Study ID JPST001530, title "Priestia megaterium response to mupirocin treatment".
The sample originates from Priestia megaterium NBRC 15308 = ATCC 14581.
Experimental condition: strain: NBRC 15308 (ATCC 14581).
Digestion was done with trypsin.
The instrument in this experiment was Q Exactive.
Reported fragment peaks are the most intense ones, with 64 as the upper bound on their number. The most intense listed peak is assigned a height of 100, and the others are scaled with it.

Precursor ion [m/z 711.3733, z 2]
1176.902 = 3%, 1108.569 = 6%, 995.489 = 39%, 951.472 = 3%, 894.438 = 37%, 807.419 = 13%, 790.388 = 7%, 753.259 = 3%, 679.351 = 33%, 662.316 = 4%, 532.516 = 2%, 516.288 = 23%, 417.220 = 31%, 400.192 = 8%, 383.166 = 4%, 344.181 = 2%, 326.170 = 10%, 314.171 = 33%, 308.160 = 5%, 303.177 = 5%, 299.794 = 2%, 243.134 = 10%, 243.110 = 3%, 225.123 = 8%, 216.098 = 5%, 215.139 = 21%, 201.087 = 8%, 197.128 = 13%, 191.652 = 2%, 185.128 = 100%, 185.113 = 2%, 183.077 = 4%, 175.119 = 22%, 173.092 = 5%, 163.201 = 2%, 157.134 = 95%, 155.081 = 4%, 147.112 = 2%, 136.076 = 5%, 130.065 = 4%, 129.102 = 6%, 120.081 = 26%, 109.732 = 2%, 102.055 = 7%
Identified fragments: 175.119 y(1) +R; 303.177 y(2) +Q; 417.220 y(3) +N; 516.288 y(4) +V; 679.351 y(5) +Y; 894.438 y(7) +SQ; 995.489 y(8) +T; 1108.569 y(9) +I; 185.128 b(2) +AL; 314.171 b(3) +E; 400.192 y(3)-17; 790.388 y(6)-17; 157.134 a(2); 197.128 internal-IT-18; 215.139 internal-IT; 216.098 internal-SQ; 225.123 internal-LE-18; 243.110 internal-NQ; 243.134 internal-LE; 326.170 internal-EIT-18; 344.181 internal-EIT; 102.055 immonium E; 136.076 immonium Y
Putative peptide: ALEITSQYVNQR (confidence 99%)
Formula: C61H100N18O21
Monoisotopic mass: 1420.7310 Da
Precursor mass error: +0.7 ppm
Cleavages seen: 9 of 11
Source protein: Acyl-CoA dehydrogenase (BG04_1995, A0A0B6A5I2)
Protein positions: 280-291